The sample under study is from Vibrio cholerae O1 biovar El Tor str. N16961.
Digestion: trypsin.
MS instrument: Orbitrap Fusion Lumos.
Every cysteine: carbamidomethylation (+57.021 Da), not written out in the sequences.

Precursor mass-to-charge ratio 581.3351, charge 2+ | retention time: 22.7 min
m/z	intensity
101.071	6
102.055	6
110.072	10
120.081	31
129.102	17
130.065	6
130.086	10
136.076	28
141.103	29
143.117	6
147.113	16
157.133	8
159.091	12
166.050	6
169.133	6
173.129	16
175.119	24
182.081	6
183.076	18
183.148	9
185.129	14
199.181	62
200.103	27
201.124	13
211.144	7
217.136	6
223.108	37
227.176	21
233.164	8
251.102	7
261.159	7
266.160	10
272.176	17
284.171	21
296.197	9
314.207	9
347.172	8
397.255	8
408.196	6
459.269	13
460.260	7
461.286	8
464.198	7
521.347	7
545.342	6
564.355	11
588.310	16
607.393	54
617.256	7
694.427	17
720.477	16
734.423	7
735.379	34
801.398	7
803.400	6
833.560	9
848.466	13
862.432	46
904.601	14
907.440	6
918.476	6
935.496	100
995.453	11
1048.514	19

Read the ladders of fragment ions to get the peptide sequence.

Neutral mass 1160.656 Da (precursor m/z 581.3351, 2+).

For the y series, read from the C-terminus and start from water plus a proton (19.018):
y1 175.119: +156.101 = R
y ion 459.269: +284.150 = possibly Q + R
y ion 588.310: +129.041 = E
y ion 735.379: +147.069 = F
y ion 848.466: +113.087 = L/I
y ion 935.496: +87.030 = S
Final y -> MH+: 226.17 = possibly L/I + L/I

b fragments, read from the N-terminus, starting with one proton (1.007):
b2 227.176: +226.169 = possibly L/I + L/I
b3 314.207: +87.031 = S

These steps get as far as [226.169 Da]SLFE[284.150 Da]R, leaving the gaps open. Read L as L or I.

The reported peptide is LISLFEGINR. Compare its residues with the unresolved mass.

226.169 Da is LI, whose residues add up to 226.168.
284.150 Da is GIN, whose residues add up to 284.148.
The whole peptide comes to 1160.655 Da, against 1160.656 measured.

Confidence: high
Fragment ions: y1 (175.119); y4 (459.269); y5 (588.310); y6 (735.379); y7 (848.466); y8 (935.496); b2 (227.176); b3 (314.207); y8-NH3 (918.476); b3-H2O (296.197); a2 (199.181); imm(E) (102.055); imm(F) (120.081)
Further peaks fit a co-eluting peptide: AQFLM[+15.9949]TQALLPLLHK (3+), giving y1 (147.113); b2 (200.103); y2 (284.171); b3 (347.172); y3 (397.255); b4 (460.260); y5 (607.393); y6 (720.477); y7 (833.560); y8 (904.601); b8 (907.440)